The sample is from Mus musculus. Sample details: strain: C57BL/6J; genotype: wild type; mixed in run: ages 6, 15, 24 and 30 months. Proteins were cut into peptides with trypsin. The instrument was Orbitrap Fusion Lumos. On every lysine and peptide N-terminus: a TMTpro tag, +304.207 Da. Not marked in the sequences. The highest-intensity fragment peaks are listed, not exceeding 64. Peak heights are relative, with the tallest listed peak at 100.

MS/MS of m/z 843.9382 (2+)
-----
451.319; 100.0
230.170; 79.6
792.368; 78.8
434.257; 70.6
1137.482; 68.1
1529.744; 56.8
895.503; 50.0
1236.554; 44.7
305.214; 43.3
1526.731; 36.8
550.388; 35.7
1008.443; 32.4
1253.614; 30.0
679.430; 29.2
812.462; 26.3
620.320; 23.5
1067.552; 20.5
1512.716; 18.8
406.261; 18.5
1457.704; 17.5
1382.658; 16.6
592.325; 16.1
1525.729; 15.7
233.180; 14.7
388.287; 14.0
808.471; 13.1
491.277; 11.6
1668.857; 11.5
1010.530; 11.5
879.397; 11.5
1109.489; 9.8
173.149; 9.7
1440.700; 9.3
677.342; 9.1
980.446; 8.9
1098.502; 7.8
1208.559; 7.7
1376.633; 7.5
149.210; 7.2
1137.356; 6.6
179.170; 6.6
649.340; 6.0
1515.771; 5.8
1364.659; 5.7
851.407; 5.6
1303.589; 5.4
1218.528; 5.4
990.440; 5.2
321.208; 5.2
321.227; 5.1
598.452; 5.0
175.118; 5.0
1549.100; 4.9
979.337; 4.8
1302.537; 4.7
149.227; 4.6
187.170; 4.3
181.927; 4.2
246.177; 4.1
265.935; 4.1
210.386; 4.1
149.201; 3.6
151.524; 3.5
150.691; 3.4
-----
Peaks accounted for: y1 +K (451.319) | y2 +V (550.388) | y3 +E (679.430) | y4 +E (808.471) | y5 +S (895.503) | y6 +D (1010.530) | y7 +G (1067.552) | y9 +GE (1253.614) | b1 +E (434.257) | b2 +G (491.277) | b3 +E (620.320) | b4 +G (677.342) | b5 +D (792.368) | b6 +S (879.397) | b7 +E (1008.443) | b8 +E (1137.482) | b9 +V (1236.554) | b7-H2O (990.440) | a1 (406.261) | a3 (592.325) | a6 (851.407) | a7 (980.446) | a8 (1109.489) | a9 (1208.559) | intact tag (305.214)
Top hit: EGEGDSEEVK
Certainty: 0.99
Modified residues: only the fixed ones
Precursor mass error: +0.8 ppm
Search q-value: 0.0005
Source protein: CAAX prenyl protease 1 homolog (Zmpste24, Q80W54)
Residues: 305-314
Residues the ladder does not order: none